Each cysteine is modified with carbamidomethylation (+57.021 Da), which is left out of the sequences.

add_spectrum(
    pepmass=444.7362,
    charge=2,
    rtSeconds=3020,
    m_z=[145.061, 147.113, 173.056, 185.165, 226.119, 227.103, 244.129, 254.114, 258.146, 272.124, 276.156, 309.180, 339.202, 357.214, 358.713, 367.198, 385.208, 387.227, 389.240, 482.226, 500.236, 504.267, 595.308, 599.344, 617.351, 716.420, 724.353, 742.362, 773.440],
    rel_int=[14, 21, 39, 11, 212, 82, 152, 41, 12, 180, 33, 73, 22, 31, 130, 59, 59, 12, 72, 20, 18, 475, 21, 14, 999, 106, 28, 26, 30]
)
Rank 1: N(+0.98)GVIDLEK (prob. 0.99)
PTMs: deamidation on N1
Share of listed intensity explained: 89%
Backbone bonds with an ion: 7 of 7
Protein's organism: Plasmodium falciparum
Peaks accounted for:
a2 145.061
y1 147.113
b2 173.056
a3 244.129
b3-H2O 254.114
y2-H2O 258.146
b3 272.124
y2 276.156
y5^2 309.180
a4 357.214
y6^2 358.713
b4-H2O 367.198
b4 385.208
y7^2 387.227
y3 389.240
b5-H2O 482.226
b5 500.236
y4 504.267
b6-H2O 595.308
y5-H2O 599.344
y5 617.351
y6 716.420
b7-H2O 724.353
b7 742.362
y7 773.440

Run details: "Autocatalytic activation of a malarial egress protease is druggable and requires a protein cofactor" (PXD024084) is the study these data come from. Organism(s): Plasmodium falciparum 3D7. Sample details: material: schizonts (in human erythrocytes); extract: anti-HA immunoprecipitate, SDS-PAGE gel band; fraction: gel band B. Digestion enzyme: trypsin. Spectra were acquired by CID fragmentation; the instrument was Orbitrap Fusion Lumos.